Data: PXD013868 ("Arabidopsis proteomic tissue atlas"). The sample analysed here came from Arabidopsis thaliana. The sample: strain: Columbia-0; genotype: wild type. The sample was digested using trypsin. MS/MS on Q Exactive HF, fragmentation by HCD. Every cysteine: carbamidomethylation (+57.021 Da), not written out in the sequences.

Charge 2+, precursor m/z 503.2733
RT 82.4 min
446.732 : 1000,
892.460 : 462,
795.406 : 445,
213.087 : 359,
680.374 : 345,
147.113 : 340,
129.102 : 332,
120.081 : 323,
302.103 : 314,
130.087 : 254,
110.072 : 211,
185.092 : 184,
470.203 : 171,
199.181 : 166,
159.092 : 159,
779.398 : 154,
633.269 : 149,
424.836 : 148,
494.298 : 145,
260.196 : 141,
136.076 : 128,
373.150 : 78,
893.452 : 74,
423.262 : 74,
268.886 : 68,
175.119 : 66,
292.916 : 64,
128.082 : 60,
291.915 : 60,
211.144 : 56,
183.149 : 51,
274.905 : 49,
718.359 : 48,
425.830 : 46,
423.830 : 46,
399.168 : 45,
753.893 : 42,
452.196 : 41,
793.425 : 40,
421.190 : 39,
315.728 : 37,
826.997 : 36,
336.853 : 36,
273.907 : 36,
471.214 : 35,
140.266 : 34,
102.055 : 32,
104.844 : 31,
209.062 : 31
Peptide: LPDWAYLK
Match confidence: near certain
Formula: C50H72N10O12; Intensity explained: 68%; Bond coverage: 7 of 7
Annotation: {"446.73": "y7++", "892.46": "y7", "795.41": "y6", "213.09": "internal PD", "680.37": "y5", "147.11": "y1", "129.10": "y1-H2O", "130.09": "y1-NH3", "185.09": "internal PD-CO", "470.20": "internal PDWA", "159.09": "W immonium", "633.27": "internal PDWAY", "494.30": "y4", "260.20": "y2", "136.08": "Y immonium", "373.15": "internal DWA", "423.26": "y3", "211.14": "b2", "183.15": "a2", "399.17": "internal PDW", "421.19": "internal WAY"}